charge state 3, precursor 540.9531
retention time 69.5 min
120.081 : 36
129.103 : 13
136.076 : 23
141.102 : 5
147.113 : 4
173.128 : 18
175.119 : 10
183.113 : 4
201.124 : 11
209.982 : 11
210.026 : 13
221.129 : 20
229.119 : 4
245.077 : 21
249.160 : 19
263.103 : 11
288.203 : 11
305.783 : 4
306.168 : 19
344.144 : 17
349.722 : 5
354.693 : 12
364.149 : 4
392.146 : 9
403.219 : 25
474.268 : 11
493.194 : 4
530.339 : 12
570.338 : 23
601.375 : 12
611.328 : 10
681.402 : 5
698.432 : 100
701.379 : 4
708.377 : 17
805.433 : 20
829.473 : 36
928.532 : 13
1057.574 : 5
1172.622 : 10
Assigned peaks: y1 at 147.11, y4 at 530.34, y5 at 601.38, y6 at 698.43, y6 2+ at 349.72, y7 at 829.47, y8 at 928.53, y9 at 1057.57, y10 at 1172.62, b2 at 201.12, y1-H2O at 129.10, y6-NH3 at 681.40, b2-H2O at 183.11, a2 at 173.13, int(EV) at 229.12, int(DE) at 245.08, int(FD) at 263.10, int(DEV) at 344.14, int(TFD) at 364.15, int(FDE) at 392.15, int(TFDE) at 493.19, immonium F at 120.08
Call: ISTFDEVMPALNRK
Conf.: confident, 99%
Not ruled out: none
Chemical formula: C71H117N19O22S
Theoretical neutral mass: 1619.8341 Da
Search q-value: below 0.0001
Measured neutral mass: 1619.837 Da
Order taken from the database: I1-S2, T3-F4, L11-R13

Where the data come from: Derived from Toxoplasma gondii RH. Protein cleavage by trypsin. Instrument | Q Exactive.